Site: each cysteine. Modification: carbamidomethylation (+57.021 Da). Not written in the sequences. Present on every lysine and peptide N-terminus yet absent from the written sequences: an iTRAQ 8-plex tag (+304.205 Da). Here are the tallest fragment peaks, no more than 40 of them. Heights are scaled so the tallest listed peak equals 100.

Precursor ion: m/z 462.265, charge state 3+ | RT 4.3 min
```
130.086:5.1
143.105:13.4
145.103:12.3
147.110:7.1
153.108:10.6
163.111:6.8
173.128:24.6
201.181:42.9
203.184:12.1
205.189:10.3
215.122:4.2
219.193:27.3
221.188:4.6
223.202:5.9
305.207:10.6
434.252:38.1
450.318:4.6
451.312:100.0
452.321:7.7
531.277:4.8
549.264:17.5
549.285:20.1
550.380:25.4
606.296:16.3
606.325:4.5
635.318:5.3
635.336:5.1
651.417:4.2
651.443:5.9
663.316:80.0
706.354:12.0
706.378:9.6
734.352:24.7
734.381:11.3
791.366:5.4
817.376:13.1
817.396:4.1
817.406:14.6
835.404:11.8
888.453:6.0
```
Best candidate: EN(+0.98)GGATVK - confident, 99%
Calculated mass: 1383.7819 Da
Precursor neutral mass: 1383.773 Da
Residues the ladder does not order: none
Peak assignments:
```
130.086:5.1 "unassigned"
143.105:13.4 "unassigned"
145.103:12.3 "unassigned"
147.110:7.1 "unassigned"
153.108:10.6 "unassigned"
163.111:6.8 "unassigned"
173.128:24.6 "unassigned"
201.181:42.9 "unassigned"
203.184:12.1 "unassigned"
205.189:10.3 "unassigned"
215.122:4.2 "unassigned"
219.193:27.3 "unassigned"
221.188:4.6 "unassigned"
223.202:5.9 "unassigned"
305.207:10.6 "tag ion"
434.252:38.1 "b1"
450.318:4.6 "unassigned"
451.312:100.0 "y1"
452.321:7.7 "y1+i"
531.277:4.8 "unassigned"
549.264:17.5 "unassigned"
549.285:20.1 "b2"
550.380:25.4 "y2"
606.296:16.3 "b3"
606.325:4.5 "unassigned"
635.318:5.3 "a4"
635.336:5.1 "unassigned"
651.417:4.2 "y3"
651.443:5.9 "unassigned"
663.316:80.0 "b4"
706.354:12.0 "a5"
706.378:9.6 "unassigned"
734.352:24.7 "b5"
734.381:11.3 "unassigned"
791.366:5.4 "unassigned"
817.376:13.1 "unassigned"
817.396:4.1 "b6-H2O"
817.406:14.6 "unassigned"
835.404:11.8 "b6"
888.453:6.0 "unassigned"
```

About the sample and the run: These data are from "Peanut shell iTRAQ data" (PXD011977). The sample analysed here came from Arachis hypogaea. The sample: run type: fraction series; material: shell; extract: high-pH reversed-phase peptide fraction; itraq channels: mixed treatment conditions. The peptides come from proteins digested with trypsin. Tandem mass spectra were obtained on TripleTOF 5600.